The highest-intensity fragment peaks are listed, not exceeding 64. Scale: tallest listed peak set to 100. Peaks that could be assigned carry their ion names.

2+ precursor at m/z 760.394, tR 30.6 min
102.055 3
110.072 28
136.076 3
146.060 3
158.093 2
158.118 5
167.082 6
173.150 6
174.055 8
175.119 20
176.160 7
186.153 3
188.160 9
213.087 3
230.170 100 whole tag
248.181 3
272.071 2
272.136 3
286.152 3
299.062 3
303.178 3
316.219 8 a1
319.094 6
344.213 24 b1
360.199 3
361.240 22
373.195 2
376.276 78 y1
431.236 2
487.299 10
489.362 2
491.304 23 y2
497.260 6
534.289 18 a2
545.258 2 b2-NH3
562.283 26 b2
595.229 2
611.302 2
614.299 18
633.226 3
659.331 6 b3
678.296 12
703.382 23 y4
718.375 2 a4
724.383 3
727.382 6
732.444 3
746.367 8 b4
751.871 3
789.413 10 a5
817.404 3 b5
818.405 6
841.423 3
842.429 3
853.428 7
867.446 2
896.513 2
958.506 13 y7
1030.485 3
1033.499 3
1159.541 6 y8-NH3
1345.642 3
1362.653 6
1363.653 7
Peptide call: (tmt)-NW(diox)PSAPDDK(tmt) - 90%
PTMs: a TMT 6/10/11-plex tag on the N-terminus, dioxidation on W2 and a TMT 6/10/11-plex tag on K9
Molecular formula: C61[13C]8H104N14[15N]2O22
Calculated monoisotopic mass: 1518.7720 Da
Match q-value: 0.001
Source protein: PDZ and LIM domain protein 4 (Pdlim4, P70271)
Residues whose order the peaks leave open: P6-D7

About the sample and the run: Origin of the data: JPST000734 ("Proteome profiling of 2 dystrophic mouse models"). Taxon: Mus musculus. Sample conditions: strain: C57BL/6 background; material: tibialis anterior muscle; health: mixed: healthy and Duchenne muscular dystrophy models; time: 80 weeks of age; multiplexed genotypes: wild type, mdx, mdx52 (3 mice each); fraction: IEF fraction 35. Peptides were produced with trypsin as the protease. Spectra were acquired by HCD fragmentation; the instrument was Q Exactive.